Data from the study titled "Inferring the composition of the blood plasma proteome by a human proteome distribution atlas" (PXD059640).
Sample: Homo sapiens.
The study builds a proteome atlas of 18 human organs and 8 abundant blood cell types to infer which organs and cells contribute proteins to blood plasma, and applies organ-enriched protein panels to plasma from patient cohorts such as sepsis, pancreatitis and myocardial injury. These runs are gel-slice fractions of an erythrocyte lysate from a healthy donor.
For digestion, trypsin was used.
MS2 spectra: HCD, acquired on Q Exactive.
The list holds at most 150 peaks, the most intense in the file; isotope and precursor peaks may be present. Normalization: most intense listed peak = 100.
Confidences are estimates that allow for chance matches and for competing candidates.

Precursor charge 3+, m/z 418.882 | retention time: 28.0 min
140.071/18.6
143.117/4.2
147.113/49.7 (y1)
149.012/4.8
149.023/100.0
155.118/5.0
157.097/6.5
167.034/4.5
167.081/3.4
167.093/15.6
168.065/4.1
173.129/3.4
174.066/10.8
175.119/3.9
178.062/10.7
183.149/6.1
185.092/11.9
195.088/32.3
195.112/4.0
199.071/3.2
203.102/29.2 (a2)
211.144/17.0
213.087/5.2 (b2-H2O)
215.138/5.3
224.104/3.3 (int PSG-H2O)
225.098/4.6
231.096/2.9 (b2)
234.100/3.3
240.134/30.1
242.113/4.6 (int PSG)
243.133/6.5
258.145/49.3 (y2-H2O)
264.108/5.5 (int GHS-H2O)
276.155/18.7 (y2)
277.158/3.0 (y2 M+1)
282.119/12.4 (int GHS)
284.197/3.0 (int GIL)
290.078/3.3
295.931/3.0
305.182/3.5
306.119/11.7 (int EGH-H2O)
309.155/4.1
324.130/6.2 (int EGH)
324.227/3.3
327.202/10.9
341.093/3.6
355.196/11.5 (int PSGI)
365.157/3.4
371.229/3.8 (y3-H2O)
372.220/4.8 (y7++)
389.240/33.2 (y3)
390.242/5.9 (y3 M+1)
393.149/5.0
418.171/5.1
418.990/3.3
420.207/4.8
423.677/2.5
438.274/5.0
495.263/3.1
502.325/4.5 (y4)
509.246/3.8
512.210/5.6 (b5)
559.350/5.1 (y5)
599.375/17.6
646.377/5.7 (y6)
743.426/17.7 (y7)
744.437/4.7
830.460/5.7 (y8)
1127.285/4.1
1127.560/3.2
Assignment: TEGHSPSGILEK
P(correct): 0.99
Theoretical neutral mass: 1253.6252 Da | Bond coverage: 9 of 11 | Protein: Band 3 anion transport protein (SLC4A1, P02730) | Residues: 208-219 | Organism: Homo sapiens | Stretches of unproven order: T1-E2, G3-H4